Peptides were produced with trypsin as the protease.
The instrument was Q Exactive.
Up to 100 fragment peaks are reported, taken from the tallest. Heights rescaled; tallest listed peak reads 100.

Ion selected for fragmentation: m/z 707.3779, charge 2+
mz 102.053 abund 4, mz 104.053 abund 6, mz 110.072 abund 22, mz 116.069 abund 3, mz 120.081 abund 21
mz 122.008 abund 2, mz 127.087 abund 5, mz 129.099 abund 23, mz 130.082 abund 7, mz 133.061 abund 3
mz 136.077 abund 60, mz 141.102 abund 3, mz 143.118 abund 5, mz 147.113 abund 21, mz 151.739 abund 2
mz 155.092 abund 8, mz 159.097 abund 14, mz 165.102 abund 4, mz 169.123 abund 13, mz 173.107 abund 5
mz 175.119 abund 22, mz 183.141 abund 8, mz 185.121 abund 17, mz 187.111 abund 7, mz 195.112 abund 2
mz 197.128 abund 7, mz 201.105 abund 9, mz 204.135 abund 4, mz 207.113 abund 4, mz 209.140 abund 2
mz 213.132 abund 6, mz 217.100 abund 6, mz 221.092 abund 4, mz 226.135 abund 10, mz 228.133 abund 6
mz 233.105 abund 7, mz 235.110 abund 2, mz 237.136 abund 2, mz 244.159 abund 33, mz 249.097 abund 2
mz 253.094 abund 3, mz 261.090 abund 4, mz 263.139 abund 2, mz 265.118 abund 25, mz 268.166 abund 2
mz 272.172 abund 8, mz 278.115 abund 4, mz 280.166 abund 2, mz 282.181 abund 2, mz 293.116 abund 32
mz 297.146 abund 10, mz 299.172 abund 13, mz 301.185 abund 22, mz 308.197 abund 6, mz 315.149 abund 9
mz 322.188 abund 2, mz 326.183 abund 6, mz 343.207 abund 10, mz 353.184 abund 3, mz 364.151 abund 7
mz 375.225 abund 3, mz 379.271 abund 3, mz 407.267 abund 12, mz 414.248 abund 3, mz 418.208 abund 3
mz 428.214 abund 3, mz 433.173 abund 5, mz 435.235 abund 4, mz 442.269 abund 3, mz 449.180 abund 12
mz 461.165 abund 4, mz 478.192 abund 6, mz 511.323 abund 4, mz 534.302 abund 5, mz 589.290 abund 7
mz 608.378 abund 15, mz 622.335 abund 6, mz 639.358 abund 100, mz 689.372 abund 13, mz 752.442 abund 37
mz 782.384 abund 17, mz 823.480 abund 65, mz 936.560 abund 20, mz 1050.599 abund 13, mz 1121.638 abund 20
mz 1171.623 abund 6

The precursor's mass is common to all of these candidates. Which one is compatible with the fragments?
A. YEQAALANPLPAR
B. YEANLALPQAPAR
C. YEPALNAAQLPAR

B (YEANLALPQAPAR). Number of matched b and y ions: 4 for A, 12 for B and 4 for C.

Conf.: 0.99
Ion assignments: 639.358 y6; 823.480 y8; 136.077 imm. Y; 752.442 y7; 293.116 b2; 265.118 a2; 175.119 y1; 936.560 y9; 1121.638 y11; 1050.599 y10; 299.172 int. ANL; 343.207 y3; 364.151 b3; 622.335 y6-NH3; 326.183 y3-NH3; 228.133 int. NL; 478.192 b4; 461.165 b4-NH3; 428.214 int. EANL; 414.248 y4; 282.181 int. ALP